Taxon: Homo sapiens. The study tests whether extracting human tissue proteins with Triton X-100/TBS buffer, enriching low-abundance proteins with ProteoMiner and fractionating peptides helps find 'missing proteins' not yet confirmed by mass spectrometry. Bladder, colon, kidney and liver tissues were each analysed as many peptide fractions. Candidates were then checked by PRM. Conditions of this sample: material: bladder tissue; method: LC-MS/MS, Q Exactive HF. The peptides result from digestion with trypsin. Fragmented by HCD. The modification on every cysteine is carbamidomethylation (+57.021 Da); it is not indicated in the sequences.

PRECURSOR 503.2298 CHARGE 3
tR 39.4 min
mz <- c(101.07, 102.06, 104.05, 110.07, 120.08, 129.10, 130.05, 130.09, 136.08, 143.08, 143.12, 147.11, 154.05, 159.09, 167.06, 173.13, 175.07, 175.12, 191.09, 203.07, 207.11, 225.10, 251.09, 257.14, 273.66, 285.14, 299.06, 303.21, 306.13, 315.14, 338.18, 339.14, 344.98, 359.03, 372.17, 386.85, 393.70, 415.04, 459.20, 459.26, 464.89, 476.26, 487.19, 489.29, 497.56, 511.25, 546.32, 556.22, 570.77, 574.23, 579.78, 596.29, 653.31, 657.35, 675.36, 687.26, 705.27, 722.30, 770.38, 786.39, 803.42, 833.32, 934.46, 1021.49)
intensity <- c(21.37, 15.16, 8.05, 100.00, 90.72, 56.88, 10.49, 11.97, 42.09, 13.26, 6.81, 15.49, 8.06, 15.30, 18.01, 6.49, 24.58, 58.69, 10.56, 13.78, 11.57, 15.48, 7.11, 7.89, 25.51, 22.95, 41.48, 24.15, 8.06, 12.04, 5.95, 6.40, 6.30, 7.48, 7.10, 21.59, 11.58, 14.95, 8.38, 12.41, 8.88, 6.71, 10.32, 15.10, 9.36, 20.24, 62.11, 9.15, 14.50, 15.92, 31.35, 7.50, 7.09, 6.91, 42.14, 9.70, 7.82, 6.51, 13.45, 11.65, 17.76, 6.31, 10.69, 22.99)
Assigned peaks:
175.12: y1 +R
303.21: y2 +K
489.29: y3 +W
546.32: y4 +G
273.66: y4²⁺
675.36: y5 +E
338.18: y5²⁺
803.42: y6 +Q
934.46: y7 +M
1021.49: y8 +S
511.25: y8²⁺
579.78: y9²⁺ +H
386.85: y9³⁺
653.31: y10²⁺ +F
464.89: y11³⁺ +S
203.07: b2 +DS
487.19: b4 +FH
574.23: b5 +S
705.27: b6 +M
833.32: b7 +Q
657.35: y5-H2O
786.39: y6-NH3
393.70: y6-NH3²⁺
570.77: y9-H2O²⁺
556.22: b5-H2O
687.26: b6-H2O
175.07: a2
459.20: a4
497.56: p-NH3³⁺
225.10: HS internal
257.14: FH-CO internal
285.14: FH internal
372.17: SFH internal
101.07: immonium Q
102.06: immonium E
104.05: immonium M
110.07: immonium H
120.08: immonium F
159.09: immonium W
Peptide call: DSFHSMQEGWKR
Est. probability: 99%
Modified residues: none; Chemical formula: C65H94N20O20S; Precursor error: +0.1 ppm; Backbone bonds with an ion: 11 of 11; From protein: Mitogen-activated protein kinase kinase kinase 11 (MAP3K11, Q16584); Residues: 390-401; Taxon: Homo sapiens; Measured neutral mass: 1506.668 Da